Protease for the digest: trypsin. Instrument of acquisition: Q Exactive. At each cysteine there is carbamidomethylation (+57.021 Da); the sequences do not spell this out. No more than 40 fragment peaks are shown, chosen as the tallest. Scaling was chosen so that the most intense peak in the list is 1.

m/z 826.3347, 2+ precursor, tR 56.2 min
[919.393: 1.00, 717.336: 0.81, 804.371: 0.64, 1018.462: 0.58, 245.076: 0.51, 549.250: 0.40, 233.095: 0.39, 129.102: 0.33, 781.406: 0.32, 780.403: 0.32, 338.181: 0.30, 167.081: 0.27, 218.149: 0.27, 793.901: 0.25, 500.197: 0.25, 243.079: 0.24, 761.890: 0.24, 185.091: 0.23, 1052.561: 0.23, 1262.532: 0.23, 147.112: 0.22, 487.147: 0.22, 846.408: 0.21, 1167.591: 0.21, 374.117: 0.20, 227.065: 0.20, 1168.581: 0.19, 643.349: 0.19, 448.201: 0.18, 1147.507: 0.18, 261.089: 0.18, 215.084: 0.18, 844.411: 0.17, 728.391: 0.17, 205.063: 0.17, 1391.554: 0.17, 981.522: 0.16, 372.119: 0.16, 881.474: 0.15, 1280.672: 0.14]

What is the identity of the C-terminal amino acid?
Lysine [K].

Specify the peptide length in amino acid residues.
Number of residues: 15.

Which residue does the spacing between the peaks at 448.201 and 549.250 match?
A residue mass of 101.048, that of threonine (T), matches the observed gap of 101.049.

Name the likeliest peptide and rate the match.
EMEDEVDSPATDDAK [99%]

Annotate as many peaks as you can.
919.39 = y9+, 717.34 = y7+, 804.37 = y8+, 1018.46 = y10+, 245.08 = int. ED, 549.25 = y5+, 233.10 = a2+, 129.10 = y1-H2O+, 167.08 = int. SP-H2O, 218.15 = y2+, 500.20 = int. PATDD, 243.08 = b2-H2O+, 185.09 = int. SP, 1262.53 = y12+, 147.11 = y1+, 487.15 = b4-H2O+, 374.12 = int. EDE, 227.07 = int. ED-H2O, 448.20 = y4+, 1147.51 = y11+, 261.09 = b2+, 372.12 = b3-H2O+

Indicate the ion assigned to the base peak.
m/z 919.393 represents y9+, namely the last 9 residues (DSPATDDAK), charge 1+.

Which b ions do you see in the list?
b2.

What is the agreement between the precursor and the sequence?
Since the calculated m/z is 826.3356, the error works out to -1.1 ppm.